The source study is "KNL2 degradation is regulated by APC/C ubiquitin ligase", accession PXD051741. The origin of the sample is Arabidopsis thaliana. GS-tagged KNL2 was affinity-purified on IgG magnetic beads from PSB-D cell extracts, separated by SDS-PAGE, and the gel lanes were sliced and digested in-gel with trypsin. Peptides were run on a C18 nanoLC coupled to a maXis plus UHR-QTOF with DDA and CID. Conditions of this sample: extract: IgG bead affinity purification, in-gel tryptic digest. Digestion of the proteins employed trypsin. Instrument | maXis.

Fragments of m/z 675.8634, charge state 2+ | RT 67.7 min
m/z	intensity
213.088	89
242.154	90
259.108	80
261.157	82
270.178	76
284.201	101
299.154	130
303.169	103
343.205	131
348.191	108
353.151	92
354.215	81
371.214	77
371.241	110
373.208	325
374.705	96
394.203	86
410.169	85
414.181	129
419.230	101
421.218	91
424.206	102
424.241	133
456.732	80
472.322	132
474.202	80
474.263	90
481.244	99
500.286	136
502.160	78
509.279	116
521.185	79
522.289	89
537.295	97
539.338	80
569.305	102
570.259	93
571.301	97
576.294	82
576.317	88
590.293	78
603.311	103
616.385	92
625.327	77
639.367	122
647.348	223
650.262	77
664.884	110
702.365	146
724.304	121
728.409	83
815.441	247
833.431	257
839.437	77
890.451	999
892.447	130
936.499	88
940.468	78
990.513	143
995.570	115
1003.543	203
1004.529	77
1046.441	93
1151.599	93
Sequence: SLFLGWFEPVR (0.99)
Error: -0.7 ppm | Explained intensity: 27% | Backbone bonds with an ion: 6 of 10 | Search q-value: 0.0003 | Precursor neutral mass: 1349.712 Da
Fragment ions: 371.241 (y3), 500.286 (y4), 647.348 (y5), 833.431 (y6), 890.451 (y7), 1003.543 (y8), 348.191 (b3), 354.215 (y3-NH3)